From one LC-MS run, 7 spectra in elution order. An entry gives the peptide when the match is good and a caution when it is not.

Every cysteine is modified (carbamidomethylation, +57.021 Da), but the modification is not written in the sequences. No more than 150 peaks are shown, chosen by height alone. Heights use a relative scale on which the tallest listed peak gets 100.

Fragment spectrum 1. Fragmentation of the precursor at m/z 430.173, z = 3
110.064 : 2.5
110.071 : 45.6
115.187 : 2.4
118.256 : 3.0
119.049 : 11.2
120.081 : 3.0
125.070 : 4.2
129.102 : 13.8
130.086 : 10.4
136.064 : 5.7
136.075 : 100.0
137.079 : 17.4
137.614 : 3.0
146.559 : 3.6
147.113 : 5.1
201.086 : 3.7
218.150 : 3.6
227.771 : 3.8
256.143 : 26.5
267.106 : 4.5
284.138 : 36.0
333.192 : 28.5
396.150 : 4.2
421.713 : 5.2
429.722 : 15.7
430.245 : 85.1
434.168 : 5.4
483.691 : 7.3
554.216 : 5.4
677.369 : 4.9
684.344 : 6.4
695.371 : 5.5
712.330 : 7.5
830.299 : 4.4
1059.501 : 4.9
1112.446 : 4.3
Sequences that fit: unknown

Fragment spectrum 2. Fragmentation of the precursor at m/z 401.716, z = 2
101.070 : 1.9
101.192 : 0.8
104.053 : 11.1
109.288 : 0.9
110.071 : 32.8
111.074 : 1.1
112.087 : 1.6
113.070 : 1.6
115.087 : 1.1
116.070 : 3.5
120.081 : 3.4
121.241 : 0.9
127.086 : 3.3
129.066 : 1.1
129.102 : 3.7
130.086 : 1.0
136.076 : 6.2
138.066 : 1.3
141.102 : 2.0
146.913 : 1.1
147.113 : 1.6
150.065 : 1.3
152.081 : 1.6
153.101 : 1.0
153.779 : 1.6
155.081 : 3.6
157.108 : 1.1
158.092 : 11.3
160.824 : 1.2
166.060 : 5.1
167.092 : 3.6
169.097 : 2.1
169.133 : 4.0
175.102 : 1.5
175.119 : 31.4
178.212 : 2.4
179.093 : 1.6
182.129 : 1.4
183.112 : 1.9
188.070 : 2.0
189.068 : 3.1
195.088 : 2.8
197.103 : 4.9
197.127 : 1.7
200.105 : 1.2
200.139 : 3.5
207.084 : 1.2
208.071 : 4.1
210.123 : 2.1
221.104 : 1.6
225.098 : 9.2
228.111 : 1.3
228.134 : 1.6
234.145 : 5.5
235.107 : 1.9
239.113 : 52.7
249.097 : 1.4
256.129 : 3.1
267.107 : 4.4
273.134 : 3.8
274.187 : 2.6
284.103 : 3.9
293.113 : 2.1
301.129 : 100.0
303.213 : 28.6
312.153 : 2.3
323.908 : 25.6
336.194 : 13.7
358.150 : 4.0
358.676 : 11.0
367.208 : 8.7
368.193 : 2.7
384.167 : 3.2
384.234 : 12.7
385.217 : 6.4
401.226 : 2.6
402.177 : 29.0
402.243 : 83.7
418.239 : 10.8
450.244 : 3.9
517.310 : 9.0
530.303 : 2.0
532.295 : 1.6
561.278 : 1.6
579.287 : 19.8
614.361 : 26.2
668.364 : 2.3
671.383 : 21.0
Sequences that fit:
#1 MGPVDKR - 99%
PTMs: none | Calculated monoisotopic mass: 801.4167 Da | Cleavages seen: 6 of 6
Fragment ions: y1 = 175.12 | y2 = 303.21 | y5 = 614.36 | y6 = 671.38 | y6 2+ = 336.19 | y1-NH3 = 158.09 | imm M = 104.05 | y3 = 418.24 | y4 = 517.31 | b2 = 189.07 | PVD internal = 312.15 | imm R-NH3 = 112.09 | y1-H2O = 157.11

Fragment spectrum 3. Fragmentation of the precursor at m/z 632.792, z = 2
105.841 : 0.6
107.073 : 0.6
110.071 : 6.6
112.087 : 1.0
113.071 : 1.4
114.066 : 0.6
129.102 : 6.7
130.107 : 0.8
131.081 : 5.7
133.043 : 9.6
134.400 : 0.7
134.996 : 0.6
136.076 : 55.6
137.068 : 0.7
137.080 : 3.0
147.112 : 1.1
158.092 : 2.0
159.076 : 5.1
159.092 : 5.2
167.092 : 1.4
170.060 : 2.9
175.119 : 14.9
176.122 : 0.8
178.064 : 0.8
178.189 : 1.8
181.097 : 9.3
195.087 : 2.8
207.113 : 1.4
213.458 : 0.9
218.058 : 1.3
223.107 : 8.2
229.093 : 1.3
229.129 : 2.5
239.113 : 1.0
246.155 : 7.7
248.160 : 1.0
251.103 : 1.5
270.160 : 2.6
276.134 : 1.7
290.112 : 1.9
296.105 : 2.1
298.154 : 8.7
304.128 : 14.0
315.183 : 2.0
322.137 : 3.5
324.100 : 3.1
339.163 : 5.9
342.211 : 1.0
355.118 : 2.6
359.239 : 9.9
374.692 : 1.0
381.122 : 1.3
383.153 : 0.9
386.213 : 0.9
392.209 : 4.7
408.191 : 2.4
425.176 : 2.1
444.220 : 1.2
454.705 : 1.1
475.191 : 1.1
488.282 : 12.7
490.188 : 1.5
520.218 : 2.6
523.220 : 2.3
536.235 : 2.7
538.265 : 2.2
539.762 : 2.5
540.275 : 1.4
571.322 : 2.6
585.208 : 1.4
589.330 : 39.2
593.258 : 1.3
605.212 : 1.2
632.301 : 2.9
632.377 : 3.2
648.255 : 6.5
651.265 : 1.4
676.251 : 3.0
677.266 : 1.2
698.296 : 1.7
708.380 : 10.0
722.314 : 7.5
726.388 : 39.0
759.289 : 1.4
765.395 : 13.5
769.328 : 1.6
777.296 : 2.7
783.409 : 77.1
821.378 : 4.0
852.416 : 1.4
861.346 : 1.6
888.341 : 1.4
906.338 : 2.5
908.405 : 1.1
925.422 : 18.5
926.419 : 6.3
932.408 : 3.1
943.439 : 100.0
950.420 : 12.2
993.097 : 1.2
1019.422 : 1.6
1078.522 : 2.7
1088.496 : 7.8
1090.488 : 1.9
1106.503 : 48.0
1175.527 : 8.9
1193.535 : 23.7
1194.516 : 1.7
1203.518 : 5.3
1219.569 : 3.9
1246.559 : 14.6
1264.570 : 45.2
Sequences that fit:
#1 ASYCGHTEIAR - 99%
PTMs: only the fixed ones | Calculated monoisotopic mass: 1263.5666 Da | Cleavages seen: 10 of 10
Fragment ions: y8 = 943.44 | y7 = 783.41 | imm Y = 136.08 | y9 = 1106.50 | p = 1264.57 | y5 = 589.33 | y6 = 726.39 | y10 = 1193.54 | y8-H2O = 925.42 | y1 = 175.12 | b3-H2O = 304.13 | y7-H2O = 765.40 | y4 = 488.28 | y6-H2O = 708.38 | y3 = 359.24 | imm C(cam) = 133.04 | y10-H2O = 1175.53 | SY-CO internal = 223.11 | y9-H2O = 1088.50 | y2 = 246.16 | imm H = 110.07 | a6 = 648.26 | y8-H2O isotope = 926.42 | a2 = 131.08 | b2 = 159.08 | y7 2+ = 392.21 | b3 = 322.14 | YC internal = 324.10 | b6 = 676.25 | imm Y isotope = 137.08 | GH internal = 195.09 | b7 = 777.30 | y5-H2O = 571.32 | CGH internal = 355.12 | b8 = 906.34 | y2-NH3 = 229.13 | GHTE internal = 425.18 | YC-CO internal = 296.11 | y1-NH3 = 158.09 | b9 = 1019.42 | SY internal = 251.10 | b7-H2O = 759.29 | GH-CO internal = 167.09 | CG internal = 218.06 | YCG internal = 381.12 | HT internal = 239.11 | y3-NH3 = 342.21 | imm R-NH3 = 112.09 | y1 isotope = 176.12

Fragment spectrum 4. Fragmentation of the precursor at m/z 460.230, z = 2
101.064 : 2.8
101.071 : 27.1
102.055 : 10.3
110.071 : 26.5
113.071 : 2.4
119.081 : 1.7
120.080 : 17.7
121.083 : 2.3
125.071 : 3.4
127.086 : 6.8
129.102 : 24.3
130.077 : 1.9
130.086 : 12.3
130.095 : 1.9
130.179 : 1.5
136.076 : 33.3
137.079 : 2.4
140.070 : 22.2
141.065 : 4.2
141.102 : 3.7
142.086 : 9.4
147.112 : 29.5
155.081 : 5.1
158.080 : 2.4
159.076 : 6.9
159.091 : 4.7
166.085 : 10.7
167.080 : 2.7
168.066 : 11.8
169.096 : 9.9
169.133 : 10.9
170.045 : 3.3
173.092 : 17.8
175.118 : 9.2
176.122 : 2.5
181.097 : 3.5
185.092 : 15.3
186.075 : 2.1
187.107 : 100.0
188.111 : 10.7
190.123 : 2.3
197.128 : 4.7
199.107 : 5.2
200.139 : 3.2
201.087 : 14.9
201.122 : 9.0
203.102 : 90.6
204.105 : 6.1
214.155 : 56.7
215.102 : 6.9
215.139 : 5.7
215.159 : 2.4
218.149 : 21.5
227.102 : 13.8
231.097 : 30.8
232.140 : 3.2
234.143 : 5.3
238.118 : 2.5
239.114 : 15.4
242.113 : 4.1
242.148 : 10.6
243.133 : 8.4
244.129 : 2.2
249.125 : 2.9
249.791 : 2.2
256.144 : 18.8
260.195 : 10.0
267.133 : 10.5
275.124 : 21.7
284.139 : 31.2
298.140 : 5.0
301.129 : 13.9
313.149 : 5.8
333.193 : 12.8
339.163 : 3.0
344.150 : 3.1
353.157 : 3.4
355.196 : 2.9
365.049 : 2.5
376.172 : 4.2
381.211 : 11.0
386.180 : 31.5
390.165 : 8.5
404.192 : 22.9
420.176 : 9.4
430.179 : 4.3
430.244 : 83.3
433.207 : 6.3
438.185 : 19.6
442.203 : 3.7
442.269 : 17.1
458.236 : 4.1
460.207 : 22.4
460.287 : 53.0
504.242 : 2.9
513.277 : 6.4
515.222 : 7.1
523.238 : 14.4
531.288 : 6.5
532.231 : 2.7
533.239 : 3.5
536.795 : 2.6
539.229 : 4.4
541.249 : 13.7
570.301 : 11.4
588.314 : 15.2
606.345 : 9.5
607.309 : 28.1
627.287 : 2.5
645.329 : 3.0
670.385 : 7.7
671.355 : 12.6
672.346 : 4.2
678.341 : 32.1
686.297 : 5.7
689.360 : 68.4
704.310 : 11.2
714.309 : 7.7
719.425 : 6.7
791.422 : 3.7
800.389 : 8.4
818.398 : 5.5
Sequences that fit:
#1 TETGTPWK - 99%
PTMs: none | Calculated monoisotopic mass: 918.4447 Da | Cleavages seen: 7 of 7
Fragment ions: a2 = 203.10 | y3 = 430.24 | y6 = 689.36 | b2 = 231.10 | y1 = 147.11 | y1-H2O = 129.10 | y5 = 588.31 | y2 = 333.19 | y6-H2O = 671.36 | y1-NH3 = 130.09 | y5-H2O = 570.30 | imm E = 102.06 | y7-H2O = 800.39 | y4 = 531.29 | y4-H2O = 513.28 | a2 isotope = 204.11 | y7 = 818.40 | imm W = 159.09

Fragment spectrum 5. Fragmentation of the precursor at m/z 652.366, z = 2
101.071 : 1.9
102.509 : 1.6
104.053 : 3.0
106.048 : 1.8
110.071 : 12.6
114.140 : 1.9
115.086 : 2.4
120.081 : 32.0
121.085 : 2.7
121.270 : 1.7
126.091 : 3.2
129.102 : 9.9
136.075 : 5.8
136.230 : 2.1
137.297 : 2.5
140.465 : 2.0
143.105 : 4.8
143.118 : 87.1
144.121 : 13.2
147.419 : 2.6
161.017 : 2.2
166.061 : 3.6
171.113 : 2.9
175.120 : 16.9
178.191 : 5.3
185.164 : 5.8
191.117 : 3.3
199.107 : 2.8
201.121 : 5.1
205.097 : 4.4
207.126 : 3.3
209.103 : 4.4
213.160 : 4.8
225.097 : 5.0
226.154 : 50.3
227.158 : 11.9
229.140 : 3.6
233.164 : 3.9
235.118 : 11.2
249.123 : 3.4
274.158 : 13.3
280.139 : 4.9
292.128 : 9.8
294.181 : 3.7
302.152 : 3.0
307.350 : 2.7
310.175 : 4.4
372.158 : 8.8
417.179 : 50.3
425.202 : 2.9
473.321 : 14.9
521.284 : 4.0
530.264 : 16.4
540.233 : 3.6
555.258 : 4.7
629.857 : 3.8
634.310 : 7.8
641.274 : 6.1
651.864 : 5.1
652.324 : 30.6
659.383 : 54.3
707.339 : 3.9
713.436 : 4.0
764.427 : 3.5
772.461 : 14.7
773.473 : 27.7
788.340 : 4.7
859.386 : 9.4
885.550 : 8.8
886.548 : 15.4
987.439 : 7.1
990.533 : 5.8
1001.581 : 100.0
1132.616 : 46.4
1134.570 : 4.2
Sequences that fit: no reliable match

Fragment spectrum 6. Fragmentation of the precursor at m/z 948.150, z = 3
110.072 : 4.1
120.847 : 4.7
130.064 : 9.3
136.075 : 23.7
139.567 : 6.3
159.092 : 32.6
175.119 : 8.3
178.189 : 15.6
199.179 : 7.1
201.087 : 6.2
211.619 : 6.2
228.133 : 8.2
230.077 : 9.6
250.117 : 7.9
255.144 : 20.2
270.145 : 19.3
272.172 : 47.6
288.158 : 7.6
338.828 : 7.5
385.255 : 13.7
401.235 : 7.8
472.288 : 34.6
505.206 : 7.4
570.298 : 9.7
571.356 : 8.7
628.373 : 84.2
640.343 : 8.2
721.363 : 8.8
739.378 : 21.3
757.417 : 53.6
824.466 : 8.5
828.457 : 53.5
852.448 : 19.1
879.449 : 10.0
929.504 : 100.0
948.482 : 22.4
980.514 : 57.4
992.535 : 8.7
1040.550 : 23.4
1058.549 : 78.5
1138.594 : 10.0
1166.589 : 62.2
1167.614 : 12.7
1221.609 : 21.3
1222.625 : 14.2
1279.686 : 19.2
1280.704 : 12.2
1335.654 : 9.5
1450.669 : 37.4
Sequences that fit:
#1 SSLLNSHLQWLLDNYETAEGVSLPR - 99%
PTMs: none | Calculated monoisotopic mass: 2841.4297 Da | Cleavages seen: 20 of 24
Fragment ions: y9 = 929.50 | y6 = 628.37 | y10 = 1058.55 | b10 = 1166.59 | b9 = 980.51 | y7 = 757.42 | y8 = 828.46 | y2 = 272.17 | y13 = 1450.67 | y4 = 472.29 | imm W = 159.09 | imm Y = 136.08 | y11 = 1221.61 | b7 = 739.38 | y2-NH3 = 255.14 | b3-H2O = 270.15 | b11 = 1279.69 | b8 = 852.45 | y3 = 385.26 | a10 = 1138.59 | DN internal = 230.08 | y12 = 1335.65 | b7-H2O = 721.36 | y5 = 571.36 | a8 = 824.47 | y1 = 175.12 | b11 2+ = 640.34 | y4-NH3 2+ = 228.13 | b4 = 401.24 | b3 = 288.16 | AE internal = 201.09 | imm H = 110.07

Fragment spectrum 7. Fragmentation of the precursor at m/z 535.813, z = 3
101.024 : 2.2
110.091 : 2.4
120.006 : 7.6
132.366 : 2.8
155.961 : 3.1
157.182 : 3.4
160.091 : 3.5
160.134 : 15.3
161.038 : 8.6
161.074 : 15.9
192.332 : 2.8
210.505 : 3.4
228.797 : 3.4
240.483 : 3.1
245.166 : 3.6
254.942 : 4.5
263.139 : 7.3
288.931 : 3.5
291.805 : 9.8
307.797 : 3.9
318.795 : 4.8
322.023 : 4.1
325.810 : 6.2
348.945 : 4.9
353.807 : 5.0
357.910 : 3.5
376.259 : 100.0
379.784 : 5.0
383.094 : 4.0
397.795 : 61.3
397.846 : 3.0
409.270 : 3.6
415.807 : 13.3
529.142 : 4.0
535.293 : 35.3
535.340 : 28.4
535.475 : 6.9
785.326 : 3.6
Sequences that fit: unknown

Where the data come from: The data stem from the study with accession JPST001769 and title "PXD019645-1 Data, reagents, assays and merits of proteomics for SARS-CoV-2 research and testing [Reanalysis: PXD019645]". Protein cleavage by trypsin. The mass spectrometer was Orbitrap Fusion Lumos.